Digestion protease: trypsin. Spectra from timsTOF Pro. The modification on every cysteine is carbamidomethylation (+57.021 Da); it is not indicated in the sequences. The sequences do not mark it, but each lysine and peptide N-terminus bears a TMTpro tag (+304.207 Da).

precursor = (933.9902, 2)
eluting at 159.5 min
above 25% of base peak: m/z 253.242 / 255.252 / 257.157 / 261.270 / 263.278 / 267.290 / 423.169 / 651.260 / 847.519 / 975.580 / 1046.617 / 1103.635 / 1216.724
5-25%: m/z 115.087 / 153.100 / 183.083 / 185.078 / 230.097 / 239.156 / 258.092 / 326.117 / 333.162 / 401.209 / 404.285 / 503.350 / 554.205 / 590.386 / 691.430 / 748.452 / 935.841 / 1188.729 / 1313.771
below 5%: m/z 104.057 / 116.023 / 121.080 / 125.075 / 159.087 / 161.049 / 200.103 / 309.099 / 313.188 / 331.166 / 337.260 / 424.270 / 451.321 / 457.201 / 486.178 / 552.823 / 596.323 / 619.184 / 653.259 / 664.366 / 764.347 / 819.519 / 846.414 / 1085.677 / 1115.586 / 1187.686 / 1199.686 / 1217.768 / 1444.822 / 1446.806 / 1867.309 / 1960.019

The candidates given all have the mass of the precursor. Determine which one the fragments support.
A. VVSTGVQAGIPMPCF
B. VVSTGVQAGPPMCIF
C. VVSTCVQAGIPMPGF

A (VVSTGVQAGIPMPCF). Matching the b and y ions to the spectrum gives 17 for A, 10 for B and 4 for C.

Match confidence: very strong
What each peak is: 200.103 -> int(QA), 230.097 -> int(PC-CO), 258.092 -> int(PC), 326.117 -> y2, 404.285 -> b1, 423.169 -> y3, 503.350 -> b2, 554.205 -> y4, 590.386 -> b3, 651.260 -> y5, 691.430 -> b4, 748.452 -> b5, 764.347 -> y6, 847.519 -> b6, 975.580 -> b7, 1046.617 -> b8, 1103.635 -> b9, 1188.729 -> a10, 1199.686 -> b10-NH3, 1216.724 -> b10, 1313.771 -> b11, 1444.822 -> b12